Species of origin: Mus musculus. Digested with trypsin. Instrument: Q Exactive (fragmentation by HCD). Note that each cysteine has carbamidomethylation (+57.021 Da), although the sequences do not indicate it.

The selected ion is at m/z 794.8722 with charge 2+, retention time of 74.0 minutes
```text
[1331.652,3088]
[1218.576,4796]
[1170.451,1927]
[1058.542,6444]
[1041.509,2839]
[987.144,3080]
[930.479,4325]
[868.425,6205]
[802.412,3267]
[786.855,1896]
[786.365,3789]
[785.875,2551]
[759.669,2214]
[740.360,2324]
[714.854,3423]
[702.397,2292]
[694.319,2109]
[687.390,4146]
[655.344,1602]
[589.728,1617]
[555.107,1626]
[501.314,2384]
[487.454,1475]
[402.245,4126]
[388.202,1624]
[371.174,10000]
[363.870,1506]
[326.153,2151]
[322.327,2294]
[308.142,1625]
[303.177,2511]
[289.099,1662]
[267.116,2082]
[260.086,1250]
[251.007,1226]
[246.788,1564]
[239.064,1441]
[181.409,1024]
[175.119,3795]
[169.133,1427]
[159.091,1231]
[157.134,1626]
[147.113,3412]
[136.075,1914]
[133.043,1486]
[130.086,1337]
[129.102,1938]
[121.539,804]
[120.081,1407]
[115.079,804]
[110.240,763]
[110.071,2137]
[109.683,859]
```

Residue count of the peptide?
It contains 12 residues.

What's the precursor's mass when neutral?
Taking the proton mass 1.00728 off the m/z and then multiplying by 2 gives 1587.730 Da.

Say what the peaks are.
a1+ 133.043
imm(W) 159.091
y1+ 175.119
internal CQ 289.099
y2+ 303.177
b3+ 371.174
y3+ 402.245
y4+ 501.314
y5+ 687.390
y11++ 714.854
precursor-H2O++ 785.875
precursor-NH3++ 786.365
y6+ 802.412
y7+ 930.479
y8-NH3+ 1041.509
y8+ 1058.542
y9+ 1218.576
y10+ 1331.652

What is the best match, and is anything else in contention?
CPLCQQDWVVQR - 99%